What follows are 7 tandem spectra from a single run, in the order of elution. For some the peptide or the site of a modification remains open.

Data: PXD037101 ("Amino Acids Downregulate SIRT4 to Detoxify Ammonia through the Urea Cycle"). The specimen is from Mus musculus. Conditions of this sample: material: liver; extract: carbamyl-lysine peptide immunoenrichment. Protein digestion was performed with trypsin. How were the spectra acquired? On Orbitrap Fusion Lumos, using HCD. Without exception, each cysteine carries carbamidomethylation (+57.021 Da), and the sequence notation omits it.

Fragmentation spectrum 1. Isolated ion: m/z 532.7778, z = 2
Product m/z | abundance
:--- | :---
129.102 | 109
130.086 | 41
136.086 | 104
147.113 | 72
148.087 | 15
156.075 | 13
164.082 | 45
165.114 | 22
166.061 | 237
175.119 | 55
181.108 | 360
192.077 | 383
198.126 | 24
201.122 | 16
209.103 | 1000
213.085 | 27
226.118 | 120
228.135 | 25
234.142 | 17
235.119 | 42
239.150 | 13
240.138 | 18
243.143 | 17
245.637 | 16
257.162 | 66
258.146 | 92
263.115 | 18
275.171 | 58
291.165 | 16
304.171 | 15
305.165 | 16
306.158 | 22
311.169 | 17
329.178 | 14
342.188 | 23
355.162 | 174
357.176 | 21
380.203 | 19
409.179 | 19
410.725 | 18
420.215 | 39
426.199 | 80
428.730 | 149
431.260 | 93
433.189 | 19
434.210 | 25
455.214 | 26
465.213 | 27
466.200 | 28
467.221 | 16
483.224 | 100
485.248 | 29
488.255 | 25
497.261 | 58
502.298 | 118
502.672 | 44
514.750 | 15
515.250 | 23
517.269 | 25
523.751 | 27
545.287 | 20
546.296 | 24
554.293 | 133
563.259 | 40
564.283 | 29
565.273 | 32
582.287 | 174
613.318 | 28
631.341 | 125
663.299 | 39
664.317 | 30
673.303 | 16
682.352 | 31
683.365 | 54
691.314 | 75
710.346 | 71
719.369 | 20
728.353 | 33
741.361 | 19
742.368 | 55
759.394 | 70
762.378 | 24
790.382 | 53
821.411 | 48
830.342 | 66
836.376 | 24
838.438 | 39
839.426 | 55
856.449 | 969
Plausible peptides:
- AHPQEAGVQK (prob. 99%)
Mods: none | Residues whose order the peaks leave open: none
Peak identities: 129.102 = y1-18; 130.086 = y1-17; 147.113 = y1; 181.108 = a2; 209.103 = b2; 226.118 = int. PQ; 228.135 = int. VQ; 235.119 = int. HP; 243.143 = y5-17(2+); 257.162 = y2-18; 258.146 = y2-17; 275.171 = y2; 306.158 = b3; 355.162 = int. PQE; 357.176 = int. EAGV; 380.203 = y7(2+); 420.215 = y8-17(2+); 426.199 = int. PQEA; 428.730 = y8(2+); 431.260 = y4; 434.210 = b4; 488.255 = y9-18(2+); 497.261 = y9(2+); 502.298 = y5; 563.259 = b5; 582.287 = int. PQEAGV; 631.341 = y6; 673.303 = b7-18; 691.314 = b7; 742.368 = y7-17; 759.394 = y7; 790.382 = b8; 838.438 = y8-18; 839.426 = y8-17; 856.449 = y8

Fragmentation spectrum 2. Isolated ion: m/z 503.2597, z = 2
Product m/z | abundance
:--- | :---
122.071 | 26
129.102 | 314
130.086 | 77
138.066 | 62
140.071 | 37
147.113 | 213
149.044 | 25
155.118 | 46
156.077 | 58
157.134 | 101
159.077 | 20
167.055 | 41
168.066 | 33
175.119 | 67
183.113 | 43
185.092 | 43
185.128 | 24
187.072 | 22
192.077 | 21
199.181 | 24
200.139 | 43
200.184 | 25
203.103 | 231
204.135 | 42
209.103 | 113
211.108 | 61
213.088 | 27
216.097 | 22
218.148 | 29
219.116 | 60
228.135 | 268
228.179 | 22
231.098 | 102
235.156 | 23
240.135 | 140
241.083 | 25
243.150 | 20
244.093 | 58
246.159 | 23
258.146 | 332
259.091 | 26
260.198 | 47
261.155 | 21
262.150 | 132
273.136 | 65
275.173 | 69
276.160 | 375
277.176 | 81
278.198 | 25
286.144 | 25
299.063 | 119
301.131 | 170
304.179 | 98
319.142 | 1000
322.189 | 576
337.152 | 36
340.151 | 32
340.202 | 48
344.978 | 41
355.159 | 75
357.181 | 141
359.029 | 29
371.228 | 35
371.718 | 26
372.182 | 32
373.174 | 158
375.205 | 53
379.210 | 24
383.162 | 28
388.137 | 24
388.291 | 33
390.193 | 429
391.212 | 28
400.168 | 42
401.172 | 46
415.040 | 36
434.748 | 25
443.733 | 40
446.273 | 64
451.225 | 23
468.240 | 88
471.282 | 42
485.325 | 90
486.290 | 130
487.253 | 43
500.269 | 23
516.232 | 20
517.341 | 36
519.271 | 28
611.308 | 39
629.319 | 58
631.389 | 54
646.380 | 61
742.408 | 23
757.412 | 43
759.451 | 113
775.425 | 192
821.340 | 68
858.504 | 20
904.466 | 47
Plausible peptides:
- TEEEEKIK (prob. 90%)
Mods: none | Residues whose order the peaks leave open: none
Peak identities: 129.102 = y1-18; 130.086 = y1-17; 147.113 = y1; 203.103 = a2; 213.088 = b2-18; 231.098 = b2; 260.198 = y2; 379.210 = y6-18(2+); 388.291 = y3; 443.733 = y7-18(2+); 517.341 = y4; 646.380 = y5; 757.412 = y6-18; 775.425 = y6; 904.466 = y7

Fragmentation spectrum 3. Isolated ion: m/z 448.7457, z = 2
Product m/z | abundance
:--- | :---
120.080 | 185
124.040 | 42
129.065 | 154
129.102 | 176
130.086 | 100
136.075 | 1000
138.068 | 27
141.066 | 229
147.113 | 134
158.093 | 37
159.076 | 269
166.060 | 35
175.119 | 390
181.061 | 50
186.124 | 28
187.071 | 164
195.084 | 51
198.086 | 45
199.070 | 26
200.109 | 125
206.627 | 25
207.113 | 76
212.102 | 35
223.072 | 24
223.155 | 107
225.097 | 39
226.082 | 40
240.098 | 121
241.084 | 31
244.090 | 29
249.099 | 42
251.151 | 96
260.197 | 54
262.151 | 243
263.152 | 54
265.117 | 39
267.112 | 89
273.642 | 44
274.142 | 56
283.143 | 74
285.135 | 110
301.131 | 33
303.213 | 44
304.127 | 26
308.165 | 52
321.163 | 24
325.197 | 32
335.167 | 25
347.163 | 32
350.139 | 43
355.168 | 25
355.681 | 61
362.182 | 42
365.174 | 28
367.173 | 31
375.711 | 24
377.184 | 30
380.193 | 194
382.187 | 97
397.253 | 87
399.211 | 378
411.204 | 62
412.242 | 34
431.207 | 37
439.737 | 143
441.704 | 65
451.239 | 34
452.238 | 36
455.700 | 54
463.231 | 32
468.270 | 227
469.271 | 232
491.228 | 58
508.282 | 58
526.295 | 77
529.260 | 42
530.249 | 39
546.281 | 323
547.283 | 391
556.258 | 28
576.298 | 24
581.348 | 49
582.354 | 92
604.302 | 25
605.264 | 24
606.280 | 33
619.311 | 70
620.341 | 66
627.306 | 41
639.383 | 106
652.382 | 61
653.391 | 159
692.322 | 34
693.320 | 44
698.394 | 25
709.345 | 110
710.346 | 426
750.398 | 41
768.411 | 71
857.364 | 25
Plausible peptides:
- EQLEHIK (prob. 55%)
- QEIEHLK (prob. 20%)
Peak identities for the first candidate: 129.102 = y1-18; 130.086 = y1-17; 147.113 = y1; 240.098 = b2-18; 241.084 = b2-17; 260.197 = y2; 367.173 = b6-17(2+); 375.711 = y6-17(2+); 397.253 = y3; 439.737 = precursor-18(2+); 508.282 = y4-18; 526.295 = y4; 639.383 = y5

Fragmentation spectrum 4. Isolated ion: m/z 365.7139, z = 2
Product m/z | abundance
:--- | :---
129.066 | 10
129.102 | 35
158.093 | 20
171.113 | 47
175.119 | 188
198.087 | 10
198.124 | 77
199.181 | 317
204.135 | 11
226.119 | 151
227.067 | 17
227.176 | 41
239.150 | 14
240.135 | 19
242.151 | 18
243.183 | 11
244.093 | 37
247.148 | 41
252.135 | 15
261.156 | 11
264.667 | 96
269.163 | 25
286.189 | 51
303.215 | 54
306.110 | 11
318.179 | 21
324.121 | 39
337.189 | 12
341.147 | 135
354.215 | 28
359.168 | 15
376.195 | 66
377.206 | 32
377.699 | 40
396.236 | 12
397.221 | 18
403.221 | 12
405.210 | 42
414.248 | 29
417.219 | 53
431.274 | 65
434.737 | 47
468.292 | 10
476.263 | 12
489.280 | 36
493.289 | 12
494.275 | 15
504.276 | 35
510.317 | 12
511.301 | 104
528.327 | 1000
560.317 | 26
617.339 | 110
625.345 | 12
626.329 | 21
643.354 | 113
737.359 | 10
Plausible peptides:
- LGALGGSR (prob. 90%)
Mods: none | Residues whose order the peaks leave open: G5-S7
Peak identities: 158.093 = y1-17; 171.113 = b2; 175.119 = y1; 242.151 = b3; 359.168 = y4-17; 376.195 = y4; 489.280 = y5; 560.317 = y6; 617.339 = y7

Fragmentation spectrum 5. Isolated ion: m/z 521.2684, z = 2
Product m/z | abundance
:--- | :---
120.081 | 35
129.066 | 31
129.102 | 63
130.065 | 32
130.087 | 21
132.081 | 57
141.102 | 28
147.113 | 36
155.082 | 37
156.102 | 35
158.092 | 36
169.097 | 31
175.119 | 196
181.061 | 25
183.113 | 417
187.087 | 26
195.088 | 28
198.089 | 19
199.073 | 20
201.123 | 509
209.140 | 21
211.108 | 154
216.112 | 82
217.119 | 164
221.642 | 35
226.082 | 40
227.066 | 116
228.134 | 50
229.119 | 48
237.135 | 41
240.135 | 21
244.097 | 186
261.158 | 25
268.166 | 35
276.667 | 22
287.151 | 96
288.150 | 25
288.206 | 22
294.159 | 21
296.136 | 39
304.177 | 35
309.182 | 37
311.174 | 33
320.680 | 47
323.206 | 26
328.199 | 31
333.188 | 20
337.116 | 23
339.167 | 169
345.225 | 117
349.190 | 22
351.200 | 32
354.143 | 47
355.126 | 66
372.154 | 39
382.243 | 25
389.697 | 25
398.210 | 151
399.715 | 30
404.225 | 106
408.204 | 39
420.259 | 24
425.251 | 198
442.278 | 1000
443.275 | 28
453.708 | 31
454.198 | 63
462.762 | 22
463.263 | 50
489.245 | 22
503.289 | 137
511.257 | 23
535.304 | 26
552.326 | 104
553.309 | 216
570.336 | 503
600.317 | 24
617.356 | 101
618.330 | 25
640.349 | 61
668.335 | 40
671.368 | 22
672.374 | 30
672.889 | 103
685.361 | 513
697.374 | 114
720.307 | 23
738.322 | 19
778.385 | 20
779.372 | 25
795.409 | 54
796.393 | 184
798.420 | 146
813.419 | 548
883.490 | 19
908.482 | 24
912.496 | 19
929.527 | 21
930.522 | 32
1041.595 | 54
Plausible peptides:
- EVQDQPGLR (prob. 99%)
Mods: none | Residues whose order the peaks leave open: none
Peak identities: 155.082 = int. PG; 158.092 = y1-17; 175.119 = y1; 201.123 = a2; 211.108 = b2-18; 221.642 = y4(2+); 228.134 = int. VQ; 229.119 = b2; 268.166 = int. PGL; 288.206 = y2; 328.199 = y3-17; 339.167 = b3-18; 345.225 = y3; 372.154 = int. QDQ; 398.210 = y7-18(2+); 425.251 = y4-17; 442.278 = y4; 454.198 = b4-18; 553.309 = y5-17; 570.336 = y5; 668.335 = y6-17; 685.361 = y6; 795.409 = y7-18; 796.393 = y7-17; 813.419 = y7; 912.496 = y8

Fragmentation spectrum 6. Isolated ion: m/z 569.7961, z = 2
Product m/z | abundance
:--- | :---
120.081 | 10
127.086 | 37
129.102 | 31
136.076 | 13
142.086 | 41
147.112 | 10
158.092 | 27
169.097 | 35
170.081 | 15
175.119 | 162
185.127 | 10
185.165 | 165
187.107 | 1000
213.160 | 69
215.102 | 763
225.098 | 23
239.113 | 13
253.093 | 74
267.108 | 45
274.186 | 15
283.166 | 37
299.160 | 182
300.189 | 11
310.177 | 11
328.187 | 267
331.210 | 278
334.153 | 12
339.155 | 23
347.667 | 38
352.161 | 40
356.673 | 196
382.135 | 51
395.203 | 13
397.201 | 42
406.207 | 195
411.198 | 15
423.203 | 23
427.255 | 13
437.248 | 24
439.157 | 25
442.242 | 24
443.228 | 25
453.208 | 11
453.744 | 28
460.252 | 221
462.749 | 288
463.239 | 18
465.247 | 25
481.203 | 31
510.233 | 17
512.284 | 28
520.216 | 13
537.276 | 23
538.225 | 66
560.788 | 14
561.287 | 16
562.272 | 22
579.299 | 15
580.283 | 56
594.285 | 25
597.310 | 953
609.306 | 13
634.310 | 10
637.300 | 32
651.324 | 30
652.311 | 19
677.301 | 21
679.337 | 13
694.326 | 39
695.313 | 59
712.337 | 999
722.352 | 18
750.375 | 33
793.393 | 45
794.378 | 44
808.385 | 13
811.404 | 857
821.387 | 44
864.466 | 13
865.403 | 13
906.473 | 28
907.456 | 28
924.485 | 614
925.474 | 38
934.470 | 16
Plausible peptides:
- DVLVDHEGVR (prob. 99%)
Mods: none | Residues whose order the peaks leave open: none
Peak identities: 158.092 = y1-17; 175.119 = y1; 185.165 = int. VL-28; 187.107 = a2; 213.160 = int. VL; 215.102 = b2; 225.098 = int. DH-28; 239.113 = int. HE-28; 253.093 = int. DH; 267.108 = int. HE; 274.186 = y2; 299.160 = y5(2+); 300.189 = a3; 310.177 = b3-18; 328.187 = b3; 331.210 = y3; 347.667 = y6-18(2+); 352.161 = int. VDH; 356.673 = y6(2+); 382.135 = int. DHE; 397.201 = y7-18(2+); 406.207 = y7(2+); 427.255 = b4; 439.157 = int. DHEG; 442.242 = y4-18; 443.228 = y4-17; 453.744 = y8-18(2+); 460.252 = y4; 462.749 = y8(2+); 465.247 = int. LVDH; 481.203 = int. VDHE; 512.284 = y9(2+); 560.788 = precursor-18(2+); 561.287 = precursor-17(2+); 579.299 = y5-18; 580.283 = y5-17; 597.310 = y5; 679.337 = b6; 694.326 = y6-18; 695.313 = y6-17; 712.337 = y6; 793.393 = y7-18; 794.378 = y7-17; 808.385 = b7; 811.404 = y7; 865.403 = b8; 906.473 = y8-18; 907.456 = y8-17; 924.485 = y8

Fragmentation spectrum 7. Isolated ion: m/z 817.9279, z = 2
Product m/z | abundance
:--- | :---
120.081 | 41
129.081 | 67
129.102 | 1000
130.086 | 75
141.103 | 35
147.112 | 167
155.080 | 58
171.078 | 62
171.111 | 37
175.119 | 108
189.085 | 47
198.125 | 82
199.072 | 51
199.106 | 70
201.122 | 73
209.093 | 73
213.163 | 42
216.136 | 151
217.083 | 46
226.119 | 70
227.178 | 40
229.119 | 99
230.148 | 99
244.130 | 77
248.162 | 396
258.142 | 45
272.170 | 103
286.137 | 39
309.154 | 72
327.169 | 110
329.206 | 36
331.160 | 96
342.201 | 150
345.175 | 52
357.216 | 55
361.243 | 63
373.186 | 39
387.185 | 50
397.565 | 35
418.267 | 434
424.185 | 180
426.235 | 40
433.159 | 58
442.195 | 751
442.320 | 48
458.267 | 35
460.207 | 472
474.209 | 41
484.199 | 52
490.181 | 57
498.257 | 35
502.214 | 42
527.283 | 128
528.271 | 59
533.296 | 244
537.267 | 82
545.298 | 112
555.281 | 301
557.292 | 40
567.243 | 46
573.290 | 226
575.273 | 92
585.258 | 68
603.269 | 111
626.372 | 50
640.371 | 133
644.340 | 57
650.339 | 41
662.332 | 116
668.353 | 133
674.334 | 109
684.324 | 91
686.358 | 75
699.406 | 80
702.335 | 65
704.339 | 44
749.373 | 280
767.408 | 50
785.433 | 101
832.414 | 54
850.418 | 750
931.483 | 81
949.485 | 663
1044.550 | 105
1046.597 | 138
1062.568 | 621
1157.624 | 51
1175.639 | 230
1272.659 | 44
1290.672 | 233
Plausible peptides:
- ESKDILVTSEDGITK (prob. 99%)
Mods: none | Residues whose order the peaks leave open: E1-S2
Peak identities: 129.102 = y1-18; 130.086 = y1-17; 147.112 = y1; 171.111 = int. GI; 189.085 = a2; 198.125 = int. SK-18; 199.072 = b2-18; 201.122 = int. VT; 216.136 = int. SK; 217.083 = b2; 227.178 = int. IL; 229.119 = int. DI; 230.148 = y2-18; 244.130 = int. KD; 248.162 = y2; 327.169 = b3-18; 331.160 = int. SKD; 342.201 = int. DIL; 345.175 = b3; 357.216 = int. KDI; 361.243 = y3; 387.185 = int. DGIT; 418.267 = y4; 433.159 = int. TSED; 442.195 = b4-18; 460.207 = b4; 533.296 = y5; 545.298 = a5; 555.281 = b5-18; 573.290 = b5; 662.332 = y6; 668.353 = b6-18; 749.373 = y7; 785.433 = b7; 832.414 = y8-18; 850.418 = y8; 931.483 = y9-18; 949.485 = y9; 1044.550 = y10-18; 1062.568 = y10; 1157.624 = y11-18; 1175.639 = y11; 1272.659 = y12-18; 1290.672 = y12